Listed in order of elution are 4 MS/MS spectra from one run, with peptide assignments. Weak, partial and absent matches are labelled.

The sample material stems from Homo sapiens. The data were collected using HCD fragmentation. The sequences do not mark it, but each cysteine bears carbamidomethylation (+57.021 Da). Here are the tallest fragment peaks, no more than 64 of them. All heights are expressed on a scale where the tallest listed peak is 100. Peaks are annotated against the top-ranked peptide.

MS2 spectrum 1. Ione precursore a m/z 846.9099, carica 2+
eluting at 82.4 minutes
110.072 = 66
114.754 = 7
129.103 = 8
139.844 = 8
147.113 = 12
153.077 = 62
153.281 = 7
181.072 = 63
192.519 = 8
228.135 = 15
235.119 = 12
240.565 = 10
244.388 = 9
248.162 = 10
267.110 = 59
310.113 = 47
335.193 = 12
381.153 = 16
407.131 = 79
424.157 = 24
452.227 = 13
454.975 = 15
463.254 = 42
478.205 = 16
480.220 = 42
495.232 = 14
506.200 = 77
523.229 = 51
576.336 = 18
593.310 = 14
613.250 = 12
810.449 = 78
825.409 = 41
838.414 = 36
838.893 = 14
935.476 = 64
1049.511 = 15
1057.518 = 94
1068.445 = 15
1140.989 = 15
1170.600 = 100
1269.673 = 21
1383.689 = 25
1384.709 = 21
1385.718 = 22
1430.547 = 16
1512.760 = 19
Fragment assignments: y1+ = 147.113, y2+ = 248.162, y3+ = 335.193, y5+ = 463.254, y6+ = 576.336, y8+ = 810.449, y10+ = 1057.518, y11+ = 1170.600, y12+ = 1269.673, y13+ = 1383.689, y14+ = 1512.760, b1+ = 181.072, b2+ = 310.113, b3+ = 424.157, b4+ = 523.229, y1-H2O+ = 129.103, b3-NH3+ = 407.131, b4-NH3+ = 506.200, a1+ = 153.077, a4+ = 495.232, int PH = 235.119, immonium H = 110.072
Putative peptide: [Carbamyl]-HENVISCPHLGASTK - 99%

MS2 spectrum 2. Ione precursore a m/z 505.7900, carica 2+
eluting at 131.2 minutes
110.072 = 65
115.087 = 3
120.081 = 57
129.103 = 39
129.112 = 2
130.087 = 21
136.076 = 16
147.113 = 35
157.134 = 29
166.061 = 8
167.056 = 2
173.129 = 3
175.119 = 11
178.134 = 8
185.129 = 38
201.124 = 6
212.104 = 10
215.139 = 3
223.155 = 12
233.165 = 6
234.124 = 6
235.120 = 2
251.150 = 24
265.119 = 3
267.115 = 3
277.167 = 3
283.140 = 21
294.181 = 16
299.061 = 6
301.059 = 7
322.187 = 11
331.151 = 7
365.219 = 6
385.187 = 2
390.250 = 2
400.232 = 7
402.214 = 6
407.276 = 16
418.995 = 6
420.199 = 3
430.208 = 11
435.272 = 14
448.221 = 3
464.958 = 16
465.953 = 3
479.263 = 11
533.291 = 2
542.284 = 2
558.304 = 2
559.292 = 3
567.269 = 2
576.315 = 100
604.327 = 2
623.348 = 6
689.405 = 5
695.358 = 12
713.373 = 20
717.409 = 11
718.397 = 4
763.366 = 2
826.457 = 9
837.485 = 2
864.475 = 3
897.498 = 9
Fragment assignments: y1+ = 147.113, y2+ = 294.181, y3+ = 365.219, y4+ = 479.263, y5+ = 576.315, y6+ = 713.373, y7+ = 826.457, y8+ = 897.498, b2+ = 185.129, b4+ = 435.272, b7+ = 717.409, b8+ = 864.475, y1-H2O+ = 129.103, y1-NH3+ = 130.087, y5-NH3+ = 559.292, a2+ = 157.134, a4+ = 407.276, int PN = 212.104, int LH-CO = 223.155, int HP = 235.120, int LH = 251.150, int PNA = 283.140, int ALH = 322.187, int HPNA = 420.199, int PNAF = 430.208, immonium H = 110.072, immonium F = 120.081
Putative peptide: LALHPNAFK - 90%

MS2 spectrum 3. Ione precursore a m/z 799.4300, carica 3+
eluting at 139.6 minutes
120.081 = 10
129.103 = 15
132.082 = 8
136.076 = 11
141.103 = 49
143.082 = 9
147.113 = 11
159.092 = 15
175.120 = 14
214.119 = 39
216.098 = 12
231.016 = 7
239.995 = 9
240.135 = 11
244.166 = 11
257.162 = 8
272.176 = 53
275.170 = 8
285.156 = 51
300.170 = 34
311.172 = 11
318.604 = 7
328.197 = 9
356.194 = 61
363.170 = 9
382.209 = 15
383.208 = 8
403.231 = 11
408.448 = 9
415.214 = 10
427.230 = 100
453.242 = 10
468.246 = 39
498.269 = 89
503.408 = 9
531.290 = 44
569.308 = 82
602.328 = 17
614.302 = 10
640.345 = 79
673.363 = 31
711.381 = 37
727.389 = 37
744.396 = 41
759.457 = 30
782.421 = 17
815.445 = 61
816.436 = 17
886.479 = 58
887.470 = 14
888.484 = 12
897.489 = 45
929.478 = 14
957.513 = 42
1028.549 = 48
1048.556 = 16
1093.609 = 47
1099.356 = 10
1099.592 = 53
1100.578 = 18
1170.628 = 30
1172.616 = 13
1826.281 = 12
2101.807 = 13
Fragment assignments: b13-H2O++ = 569.308, b15-H2O++ = 640.345, b17-H2O++ = 711.381, b19-H2O++ = 782.421, a3+ = 244.166
Putative peptide: TVALSAKEAAAAAAAAAAAAAAAQQQQ - 60%; else IFQESIGLAIHLLDGGNTEIQK - 10%
More than one peptide fits the precursor and some of the fragments.

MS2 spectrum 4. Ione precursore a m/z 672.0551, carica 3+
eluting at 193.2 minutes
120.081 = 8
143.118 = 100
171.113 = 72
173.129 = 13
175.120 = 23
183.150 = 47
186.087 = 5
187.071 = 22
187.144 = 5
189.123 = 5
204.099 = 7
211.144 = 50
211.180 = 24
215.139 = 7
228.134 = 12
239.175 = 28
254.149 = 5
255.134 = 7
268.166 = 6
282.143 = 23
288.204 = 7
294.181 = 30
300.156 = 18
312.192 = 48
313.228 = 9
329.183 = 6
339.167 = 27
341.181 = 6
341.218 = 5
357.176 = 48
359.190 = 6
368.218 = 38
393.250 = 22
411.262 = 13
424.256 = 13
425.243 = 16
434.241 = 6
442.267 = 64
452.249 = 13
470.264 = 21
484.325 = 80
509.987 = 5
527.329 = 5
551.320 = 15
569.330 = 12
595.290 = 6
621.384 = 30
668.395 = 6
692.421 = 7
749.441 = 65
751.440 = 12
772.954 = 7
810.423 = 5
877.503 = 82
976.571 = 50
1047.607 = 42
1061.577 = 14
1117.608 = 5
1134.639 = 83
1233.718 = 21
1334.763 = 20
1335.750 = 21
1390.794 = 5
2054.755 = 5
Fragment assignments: y1+ = 175.120, y2+ = 288.204, y4+ = 484.325, y5+ = 621.384, y6+ = 692.421, y7+ = 749.441, y8+ = 877.503, y9+ = 976.571, y10+ = 1047.607, y11+ = 1134.639, y12+ = 1233.718, y13+ = 1334.763, y15++ = 772.954, b2+ = 171.113, b3+ = 300.156, b4+ = 357.176, b5+ = 470.264, y11-NH3+ = 1117.608, b3-H2O+ = 282.143, b4-H2O+ = 339.167, b5-H2O+ = 452.249, a2+ = 143.118, a4+ = 329.183, a5+ = 442.267, int LP-CO = 183.150, int QG = 186.087, int EG = 187.071, int LT-CO = 187.144, int LP = 211.144, int LT = 215.139, int VQ = 228.134, int GLP = 268.166, int PLT-H2O = 294.181, int PLT = 312.192, int TVSA = 359.190, int PLTV = 411.262, int PLTVSA = 569.330
Putative peptide: GLEGLPLTVSAVQGAHPVLR - 99%